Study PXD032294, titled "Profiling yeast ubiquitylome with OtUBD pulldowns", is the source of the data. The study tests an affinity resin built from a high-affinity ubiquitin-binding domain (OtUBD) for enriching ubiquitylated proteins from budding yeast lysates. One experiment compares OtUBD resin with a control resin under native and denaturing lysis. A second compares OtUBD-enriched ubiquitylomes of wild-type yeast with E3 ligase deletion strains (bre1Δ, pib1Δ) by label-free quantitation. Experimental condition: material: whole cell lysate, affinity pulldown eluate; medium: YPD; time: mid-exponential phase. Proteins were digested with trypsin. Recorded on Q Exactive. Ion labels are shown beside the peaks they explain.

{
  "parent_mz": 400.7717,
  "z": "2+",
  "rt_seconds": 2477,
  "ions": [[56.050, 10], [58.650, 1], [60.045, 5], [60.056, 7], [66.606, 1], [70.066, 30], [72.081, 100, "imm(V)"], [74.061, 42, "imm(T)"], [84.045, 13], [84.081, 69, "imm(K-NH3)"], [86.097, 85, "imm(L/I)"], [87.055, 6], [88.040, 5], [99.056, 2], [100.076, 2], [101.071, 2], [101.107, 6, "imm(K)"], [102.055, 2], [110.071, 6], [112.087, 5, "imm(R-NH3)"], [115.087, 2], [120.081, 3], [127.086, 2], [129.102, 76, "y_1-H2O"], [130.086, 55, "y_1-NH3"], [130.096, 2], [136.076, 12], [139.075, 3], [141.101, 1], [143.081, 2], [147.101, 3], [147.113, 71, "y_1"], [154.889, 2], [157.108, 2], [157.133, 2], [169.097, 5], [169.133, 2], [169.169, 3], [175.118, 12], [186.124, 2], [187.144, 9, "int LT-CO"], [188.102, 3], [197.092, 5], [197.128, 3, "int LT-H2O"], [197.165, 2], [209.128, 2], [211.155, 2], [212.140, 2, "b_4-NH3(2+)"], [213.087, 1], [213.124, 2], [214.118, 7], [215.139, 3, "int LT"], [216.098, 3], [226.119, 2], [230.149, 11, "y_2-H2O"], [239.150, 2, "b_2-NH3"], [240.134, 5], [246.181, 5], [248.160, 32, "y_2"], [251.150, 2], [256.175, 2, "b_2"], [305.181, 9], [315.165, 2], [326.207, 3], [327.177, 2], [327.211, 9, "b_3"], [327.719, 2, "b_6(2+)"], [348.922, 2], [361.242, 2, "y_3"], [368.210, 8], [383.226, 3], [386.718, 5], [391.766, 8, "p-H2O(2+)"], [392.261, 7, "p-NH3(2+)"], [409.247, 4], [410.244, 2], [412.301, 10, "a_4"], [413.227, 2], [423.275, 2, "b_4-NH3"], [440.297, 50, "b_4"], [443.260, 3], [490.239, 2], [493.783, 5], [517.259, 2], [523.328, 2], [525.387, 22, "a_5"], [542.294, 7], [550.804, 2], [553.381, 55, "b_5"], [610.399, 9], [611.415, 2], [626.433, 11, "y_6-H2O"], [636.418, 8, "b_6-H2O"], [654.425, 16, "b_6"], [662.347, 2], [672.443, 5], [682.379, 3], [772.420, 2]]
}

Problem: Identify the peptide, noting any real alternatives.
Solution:
  RVAILTK - 0.99